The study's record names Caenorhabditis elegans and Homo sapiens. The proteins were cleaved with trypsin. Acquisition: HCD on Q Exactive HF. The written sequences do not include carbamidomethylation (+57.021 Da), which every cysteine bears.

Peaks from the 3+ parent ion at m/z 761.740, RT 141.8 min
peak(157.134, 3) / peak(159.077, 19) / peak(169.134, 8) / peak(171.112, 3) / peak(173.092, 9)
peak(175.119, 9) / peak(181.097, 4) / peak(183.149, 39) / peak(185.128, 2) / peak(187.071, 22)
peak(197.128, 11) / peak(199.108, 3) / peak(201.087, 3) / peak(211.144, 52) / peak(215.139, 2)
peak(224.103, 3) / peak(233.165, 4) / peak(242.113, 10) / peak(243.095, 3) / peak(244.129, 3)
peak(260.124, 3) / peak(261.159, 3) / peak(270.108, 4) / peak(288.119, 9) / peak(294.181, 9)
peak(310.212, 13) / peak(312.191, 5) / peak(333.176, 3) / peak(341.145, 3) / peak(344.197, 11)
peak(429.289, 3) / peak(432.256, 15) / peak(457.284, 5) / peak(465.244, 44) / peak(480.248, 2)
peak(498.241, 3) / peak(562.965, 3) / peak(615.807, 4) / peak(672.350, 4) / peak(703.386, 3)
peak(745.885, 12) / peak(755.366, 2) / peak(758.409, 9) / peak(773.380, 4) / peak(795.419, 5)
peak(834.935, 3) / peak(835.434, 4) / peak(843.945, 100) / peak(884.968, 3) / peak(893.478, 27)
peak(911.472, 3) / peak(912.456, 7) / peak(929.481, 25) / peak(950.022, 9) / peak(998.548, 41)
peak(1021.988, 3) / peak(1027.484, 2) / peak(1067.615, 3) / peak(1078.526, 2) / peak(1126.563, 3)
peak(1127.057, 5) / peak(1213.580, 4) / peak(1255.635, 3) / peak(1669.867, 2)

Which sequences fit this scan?
#1 DATPIVPVFISVDPERDSVAR	very strong

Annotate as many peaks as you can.
- y15++, 843.945
- int(PI), 211.144
- y8++, 465.244
- y18++, 998.548
- int(PI-CO), 183.149
- y16++, 893.478
- y8, 929.481
- b2, 187.071
- a2, 159.077
- y4, 432.256
- int(PIV), 310.212
- y13++, 745.885
- int(PVF), 344.197
- int(VP), 197.128
- int(TPI-H2O), 294.181
- b3, 288.119
- int(AT), 173.092
- y1, 175.119
- y17++, 950.022
- int(VP-CO), 169.134
- y8-NH3, 912.456
- int(TPI), 312.191
- y14++, 795.419
- int(PVFI), 457.284
- int(TP-H2O), 181.097
- y12++, 672.350
- y15-NH3++, 835.434
- y11++, 615.807
- b3-H2O, 270.108
- y11-NH3, 1213.580
- int(FI-CO), 233.165
- y15-H2O++, 834.935
- int(FI), 261.159
- a3, 260.124
- int(VA), 171.112
- int(TP), 199.108
- y16-NH3++, 884.968
- y8-H2O, 911.472
- y6, 703.386
- y9-NH3, 1027.484
- y15-NH3, 1669.867
- b5-H2O, 480.248

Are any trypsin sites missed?
Yes; the enzyme missed 1, after R16.

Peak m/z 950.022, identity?
For m/z 950.022, the assignment is y17++: the last 17 residues (IVPVFISVDPERDSVAR), charge 2+.

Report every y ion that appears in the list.
y1, y4, y6, y8, y11, y12, y13, y14, y15, y16, y17 and y18.

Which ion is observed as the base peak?
That peak, m/z 843.945, is y15++: the last 15 residues (PVFISVDPERDSVAR), charge 2+.